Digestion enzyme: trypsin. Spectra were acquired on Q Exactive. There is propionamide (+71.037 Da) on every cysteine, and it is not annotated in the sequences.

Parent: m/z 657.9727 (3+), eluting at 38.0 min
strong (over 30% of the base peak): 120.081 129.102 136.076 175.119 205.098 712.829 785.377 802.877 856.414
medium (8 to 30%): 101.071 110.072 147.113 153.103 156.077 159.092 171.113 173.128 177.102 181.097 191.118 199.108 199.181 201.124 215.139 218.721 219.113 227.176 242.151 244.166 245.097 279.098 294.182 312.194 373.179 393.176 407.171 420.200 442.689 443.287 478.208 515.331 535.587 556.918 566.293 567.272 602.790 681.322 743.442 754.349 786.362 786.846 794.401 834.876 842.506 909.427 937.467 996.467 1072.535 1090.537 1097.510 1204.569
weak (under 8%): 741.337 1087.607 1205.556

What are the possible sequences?
FGVPM[+15.9949]GYGGPHAAFFACR
Match confidence: firm, 99%
Competing matches: none close

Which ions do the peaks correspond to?
mz,ion
110.072,H immonium
120.081,F immonium
136.076,Y immonium
175.119,y1
177.102,a2
205.098,b2
420.200,y3
556.918,y15^3
567.272,y4
602.790,y11^2
712.829,y13^2
785.377,y6
802.877,y15-CH4SO^2
834.876,y15^2
856.414,y7
1090.537,y9
1204.569,y11